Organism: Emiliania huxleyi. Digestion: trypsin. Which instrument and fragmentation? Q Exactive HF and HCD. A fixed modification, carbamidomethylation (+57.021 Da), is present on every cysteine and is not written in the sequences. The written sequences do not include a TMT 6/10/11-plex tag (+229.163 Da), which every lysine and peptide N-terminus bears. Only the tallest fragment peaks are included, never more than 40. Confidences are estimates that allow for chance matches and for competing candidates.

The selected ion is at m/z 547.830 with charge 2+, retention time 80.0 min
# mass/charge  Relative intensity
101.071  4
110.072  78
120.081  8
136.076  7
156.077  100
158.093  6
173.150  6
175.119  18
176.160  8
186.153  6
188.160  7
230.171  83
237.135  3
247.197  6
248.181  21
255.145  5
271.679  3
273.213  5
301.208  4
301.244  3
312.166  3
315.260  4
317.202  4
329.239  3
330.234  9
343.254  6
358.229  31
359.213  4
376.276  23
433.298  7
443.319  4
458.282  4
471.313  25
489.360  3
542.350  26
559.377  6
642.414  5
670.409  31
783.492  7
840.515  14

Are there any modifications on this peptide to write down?
No, there is none to report.

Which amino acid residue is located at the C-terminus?
Histidine [H].

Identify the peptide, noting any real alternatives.
QLAQLGVH
Estimated confidence: very strong
Also possible: n/a

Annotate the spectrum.
156.077 → y1
255.145 → y2
312.166 → y3
358.229 → b1
471.313 → b2
542.350 → b3
670.409 → b4
783.492 → b5
840.515 → b6
237.135 → y2-H2O
330.234 → a1
443.319 → a2
642.414 → a4
101.071 → imm(Q)
110.072 → imm(H)
230.171 → whole tag